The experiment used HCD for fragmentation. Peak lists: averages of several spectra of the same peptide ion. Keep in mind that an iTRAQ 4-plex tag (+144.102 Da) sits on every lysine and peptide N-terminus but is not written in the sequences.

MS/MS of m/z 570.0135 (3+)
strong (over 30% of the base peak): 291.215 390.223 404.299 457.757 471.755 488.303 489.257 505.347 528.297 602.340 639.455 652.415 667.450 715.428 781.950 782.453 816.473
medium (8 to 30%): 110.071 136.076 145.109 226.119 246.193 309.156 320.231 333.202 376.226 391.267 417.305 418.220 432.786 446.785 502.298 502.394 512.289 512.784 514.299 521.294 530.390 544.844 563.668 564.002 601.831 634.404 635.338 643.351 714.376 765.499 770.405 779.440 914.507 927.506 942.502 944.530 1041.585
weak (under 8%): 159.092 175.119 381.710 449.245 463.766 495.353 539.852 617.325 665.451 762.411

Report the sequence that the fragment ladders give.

Given a precursor m/z of 570.0135 and a charge of 3+, the neutral mass equals 1707.019 Da.

y series, read from the C-terminus, beginning at water plus a proton (19.018):
y1 175.119: +156.101 = R
y3 418.220: +243.101 = a gap that could be D + Q, or E + N, or G + W
y4 489.257: +71.037 = A
y5 602.340: +113.083 = L/I
y6 715.428: +113.088 = L/I
y7 816.473: +101.045 = T
y8 944.530: +128.057 = Q
y9 1041.585: +97.055 = P
The whole peptide (MH+) lies 666.44 above the last y ion, matching an unassigned stretch

Reading the b ions from the N-terminus, with a proton (1.007) as the start:
b1 417.305: +416.298 = K(+144.10) with the terminal +144.10
b2 530.390: +113.085 = L/I
b3 667.450: +137.060 = H

Reading, N- to C-terminus: KLHPQTLLA[243.101 Da]R (unresolved stretches are given as masses). Leu and Ile weigh the same, so both are written L.

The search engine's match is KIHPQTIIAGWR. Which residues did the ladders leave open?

243.101: GW, 243.101 by calculation
The whole peptide comes to 1707.019 Da, against 1707.019 measured.

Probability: 99%
What each peak is: 110.07: imm. H, 145.11: tag ion, 159.09: imm. W, 175.12: y1, 417.31: b1, 418.22: y3, 446.79: b5^2, 463.77: y8-18^2, 488.30: b6-18^2, 489.26: y4, 502.39: a2, 512.29: y9-18^2, 512.78: y9-17^2, 521.29: y9^2, 530.39: b2, 544.84: b7-18^2, 602.34: y5, 639.46: a3, 667.45: b3, 715.43: y6, 816.47: y7, 927.51: y8-17, 944.53: y8, 1041.59: y9